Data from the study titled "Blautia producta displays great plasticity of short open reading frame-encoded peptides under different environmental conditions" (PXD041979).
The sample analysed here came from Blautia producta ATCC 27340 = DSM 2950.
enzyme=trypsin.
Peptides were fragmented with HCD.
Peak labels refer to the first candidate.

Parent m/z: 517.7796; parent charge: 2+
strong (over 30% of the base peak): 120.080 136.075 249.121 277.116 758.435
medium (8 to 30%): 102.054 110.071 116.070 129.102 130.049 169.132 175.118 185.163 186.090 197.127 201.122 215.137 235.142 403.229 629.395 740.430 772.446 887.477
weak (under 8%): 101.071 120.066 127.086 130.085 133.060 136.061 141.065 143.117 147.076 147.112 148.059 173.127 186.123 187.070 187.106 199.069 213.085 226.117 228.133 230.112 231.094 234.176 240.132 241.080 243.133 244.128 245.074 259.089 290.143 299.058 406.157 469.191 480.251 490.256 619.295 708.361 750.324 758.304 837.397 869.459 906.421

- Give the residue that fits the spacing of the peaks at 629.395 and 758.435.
  The gap comes to 129.040. The residue that fits is glutamate (E), residue mass 129.043.

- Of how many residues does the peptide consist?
  Residues: 8.

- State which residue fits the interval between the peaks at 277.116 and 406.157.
  Taking the difference yields 129.041, in agreement with glutamate (E), residue mass 129.043.

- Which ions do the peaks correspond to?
    175.118 y1 +R
  290.143 y2 +D
  403.229 y3 +L
  629.395 y5 +LL
  758.435 y6 +E
  887.477 y7 +E
  277.116 b2 +FE
  406.157 b3 +E
  740.430 y6-H2O
  869.459 y7-H2O
  249.121 a2
  215.137 internal-EL-CO
  231.094 internal-EE-CO
  241.080 internal-EE-H2O
  243.133 internal-EL
  259.089 internal-EE
  102.054 imm. E
  120.080 imm. F

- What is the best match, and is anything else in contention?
  FEELLLDR
Probability: 0.99

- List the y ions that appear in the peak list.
  y1, y2, y3, y5, y6 and y7.